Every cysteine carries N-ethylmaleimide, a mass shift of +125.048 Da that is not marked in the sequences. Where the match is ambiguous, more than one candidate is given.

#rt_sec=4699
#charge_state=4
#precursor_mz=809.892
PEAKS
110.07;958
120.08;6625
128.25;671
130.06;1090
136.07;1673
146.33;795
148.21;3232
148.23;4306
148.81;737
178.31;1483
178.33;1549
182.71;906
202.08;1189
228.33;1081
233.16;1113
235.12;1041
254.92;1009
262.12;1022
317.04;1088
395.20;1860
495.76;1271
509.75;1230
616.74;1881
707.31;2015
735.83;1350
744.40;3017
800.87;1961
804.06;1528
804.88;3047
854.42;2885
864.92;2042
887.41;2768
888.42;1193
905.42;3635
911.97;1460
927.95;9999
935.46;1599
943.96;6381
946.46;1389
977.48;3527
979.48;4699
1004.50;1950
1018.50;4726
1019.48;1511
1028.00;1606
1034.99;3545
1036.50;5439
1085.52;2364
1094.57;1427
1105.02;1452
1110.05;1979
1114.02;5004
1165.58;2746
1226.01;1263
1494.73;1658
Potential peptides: {"YFTHASPTLFNAGTPHPQLSSCFLVTM[Oxidation]K": "fairly confident"}
Formula: C148H218N36O42S2
Explained intensity: 45%
Observed mass: 3235.539 Da
Ions assigned: 395.20 = y3+; 1494.73 = y12+; 864.92 = y14++; 943.96 = y16++; 979.48 = y17++; 1036.50 = y18++; 1110.05 = y19++; 707.31 = b6+; 905.42 = b8+; 1018.50 = b9+; 509.75 = b9++; 1165.58 = b10+; 935.46 = y16-NH3++; 1004.50 = y18-CH4SO++; 1028.00 = y18-NH3++; 887.41 = b8-H2O+; 235.12 = int PH; 262.12 = int FN; 110.07 = imm(H); 120.08 = imm(F); 136.07 = imm(Y)

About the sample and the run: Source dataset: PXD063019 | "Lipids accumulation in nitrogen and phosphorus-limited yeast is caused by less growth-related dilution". Species in the dataset: Yarrowia lipolytica and Rhodotorula toruloides. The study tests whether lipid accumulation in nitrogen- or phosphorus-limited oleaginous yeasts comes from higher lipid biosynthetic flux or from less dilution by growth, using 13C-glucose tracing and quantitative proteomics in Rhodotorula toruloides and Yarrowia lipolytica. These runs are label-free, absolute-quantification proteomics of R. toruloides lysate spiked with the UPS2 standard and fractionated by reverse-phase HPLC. Experimental condition: strain: IFO0880; material: cells; method: label-free data-dependent acquisition, Orbitrap Fusion Lumos. The peptides result from digestion with trypsin. Precursor fragmentation: HCD.